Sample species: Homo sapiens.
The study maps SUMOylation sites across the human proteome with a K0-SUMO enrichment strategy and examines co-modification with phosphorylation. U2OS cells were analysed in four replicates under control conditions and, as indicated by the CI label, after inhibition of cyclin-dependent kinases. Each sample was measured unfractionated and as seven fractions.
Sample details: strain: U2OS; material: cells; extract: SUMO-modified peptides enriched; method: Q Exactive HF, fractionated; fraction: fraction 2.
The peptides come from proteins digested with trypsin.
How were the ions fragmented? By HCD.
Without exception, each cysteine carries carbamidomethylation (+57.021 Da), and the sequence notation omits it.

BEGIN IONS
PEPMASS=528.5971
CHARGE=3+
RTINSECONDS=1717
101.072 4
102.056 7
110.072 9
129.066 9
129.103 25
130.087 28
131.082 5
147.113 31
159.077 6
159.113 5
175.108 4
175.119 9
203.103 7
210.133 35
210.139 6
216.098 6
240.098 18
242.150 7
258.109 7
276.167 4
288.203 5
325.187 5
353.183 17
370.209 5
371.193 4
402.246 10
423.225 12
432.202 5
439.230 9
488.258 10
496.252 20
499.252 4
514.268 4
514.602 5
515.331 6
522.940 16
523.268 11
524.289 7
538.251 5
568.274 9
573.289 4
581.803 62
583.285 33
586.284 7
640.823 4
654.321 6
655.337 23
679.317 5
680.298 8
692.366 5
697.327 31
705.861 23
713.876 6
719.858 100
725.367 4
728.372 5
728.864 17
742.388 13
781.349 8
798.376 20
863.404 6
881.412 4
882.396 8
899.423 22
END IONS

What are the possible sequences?
EQLQSVTTNSGYTR
Certainty: 99%

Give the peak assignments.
[(175.119, "y1 +R"), (276.167, "y2 +T"), (439.230, "y3 +Y"), (496.252, "y4 +G"), (583.285, "y5 +S"), (697.327, "y6 +N"), (798.376, "y7 +T"), (899.423, "y8 +T"), (258.109, "b2 +EQ"), (371.193, "b3 +L"), (499.252, "b4 +Q"), (586.284, "b5 +S"), (679.317, "y6-18"), (680.298, "y6-17"), (781.349, "y7-17"), (881.412, "y8-18"), (882.396, "y8-17"), (240.098, "b2-18"), (353.183, "b3-18"), (568.274, "b5-18"), (102.056, "a1"), (370.209, "int. QLQ"), (101.072, "immonium Q")]

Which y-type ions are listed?
y1, y2, y3, y4, y5, y6, y7 and y8.

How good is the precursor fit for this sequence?
From the calculated m/z, 528.5935, an error of +6.8 ppm follows.

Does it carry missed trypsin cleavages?
None were missed.

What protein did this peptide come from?
TP53-binding protein 1 (TP53BP1, Q12888), residues 193 to 206.